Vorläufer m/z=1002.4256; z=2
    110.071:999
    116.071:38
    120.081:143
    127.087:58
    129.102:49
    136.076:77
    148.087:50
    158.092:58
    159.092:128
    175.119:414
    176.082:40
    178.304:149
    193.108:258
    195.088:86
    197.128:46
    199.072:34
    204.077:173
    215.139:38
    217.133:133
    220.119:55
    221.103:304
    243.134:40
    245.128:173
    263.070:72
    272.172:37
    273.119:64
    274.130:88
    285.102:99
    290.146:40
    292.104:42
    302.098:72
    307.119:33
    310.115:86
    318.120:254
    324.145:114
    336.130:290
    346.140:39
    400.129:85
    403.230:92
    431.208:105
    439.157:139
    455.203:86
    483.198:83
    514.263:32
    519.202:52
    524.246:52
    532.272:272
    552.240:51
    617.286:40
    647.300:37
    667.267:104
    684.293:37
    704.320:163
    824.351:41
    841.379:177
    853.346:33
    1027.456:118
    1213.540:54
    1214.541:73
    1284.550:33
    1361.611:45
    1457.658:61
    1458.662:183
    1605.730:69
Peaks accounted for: 110.071 imm(H), 120.081 imm(F), 158.092 y1-NH3, 159.092 imm(W), 175.119 y1, 195.088 int HG, 215.139 int EI-CO, 217.133 int FP-CO, 221.103 b2-CH4SO, 243.134 int EI, 245.128 int FP, 263.070 int M[Oxidation]D, 273.119 y2-NH3, 285.102 b2, 290.146 y2, 302.098 int GDE, 310.115 int HGD, 324.145 int WH, 336.130 b3-CH4SO, 400.129 b3, 403.230 y3, 431.208 int PFW, 439.157 int HGDE, 483.198 b4-CH4SO, 514.263 y4-H2O, 532.272 y4, 617.286 int PFWW, 647.300 y5, 704.320 y6, 824.351 y7-NH3, 841.379 y7, 1027.456 y8, 1213.540 y9, 1214.541 y9 iso1, 1457.658 y11
Assignment: HM[Oxidation]DFPFWWHGDEIDR, very high
PTMs: oxidation on M2 | Precursor error: -2.7 ppm | Bonds covered: 12 of 14 | Precursor neutral mass: 2002.837 Da | Cleavage: one end was not made by the enzyme | Order taken from the database: H1-M2, P5-F6

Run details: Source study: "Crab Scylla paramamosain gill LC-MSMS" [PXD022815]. Sample origin: Scylla paramamosain. The protease here was trypsin. The peptide ions were fragmented by HCD; the mass spectrometer was Orbitrap Fusion Lumos.